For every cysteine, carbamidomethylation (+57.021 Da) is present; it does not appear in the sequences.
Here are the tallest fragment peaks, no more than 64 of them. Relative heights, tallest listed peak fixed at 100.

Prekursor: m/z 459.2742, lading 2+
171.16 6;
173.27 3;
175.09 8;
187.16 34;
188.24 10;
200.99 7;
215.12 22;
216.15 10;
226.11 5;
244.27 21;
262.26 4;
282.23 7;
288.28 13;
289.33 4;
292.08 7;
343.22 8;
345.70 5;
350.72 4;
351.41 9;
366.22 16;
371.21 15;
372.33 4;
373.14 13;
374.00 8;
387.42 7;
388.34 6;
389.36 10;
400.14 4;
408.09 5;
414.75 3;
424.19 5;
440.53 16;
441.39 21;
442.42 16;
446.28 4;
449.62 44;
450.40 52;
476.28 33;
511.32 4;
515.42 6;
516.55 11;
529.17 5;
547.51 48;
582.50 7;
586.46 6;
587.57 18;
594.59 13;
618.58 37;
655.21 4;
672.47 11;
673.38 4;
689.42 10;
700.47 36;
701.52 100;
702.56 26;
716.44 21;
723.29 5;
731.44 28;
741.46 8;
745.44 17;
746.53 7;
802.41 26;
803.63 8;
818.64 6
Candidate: VSLAASTIR
How sure: 99%
Next best: n/a
Molecular formula: C39H72N12O13
Calculated mass: 916.5342 Da
Error: -0.4 ppm
Explained intensity: 34%
Bonds covered: 8 of 8
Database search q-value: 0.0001
Precursor neutral mass: 916.534 Da
Order not fixed by the main ion series: none
Annotated peaks: 175.09 y1, 187.16 b2, 282.23 b3-H2O, 288.28 y2, 366.22 y7^2, 371.21 b4, 389.36 y3, 424.19 b5-H2O, 450.40 parent-H2O^2, 476.28 y4, 511.32 b6-H2O, 547.51 y5, 618.58 y6, 731.44 y7, 818.64 y8

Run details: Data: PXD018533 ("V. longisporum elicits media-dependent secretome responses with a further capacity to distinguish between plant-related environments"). Organism: Verticillium longisporum. Sample details: strain: Vl43; material: culture supernatant (exoproteome); medium: simulated xylem medium; time: 4 days in test medium after 4 days pre-culture. Proteolysis: trypsin. These are CID spectra acquired on LTQ Orbitrap Velos. Fragment tolerance: 0.5 m/z.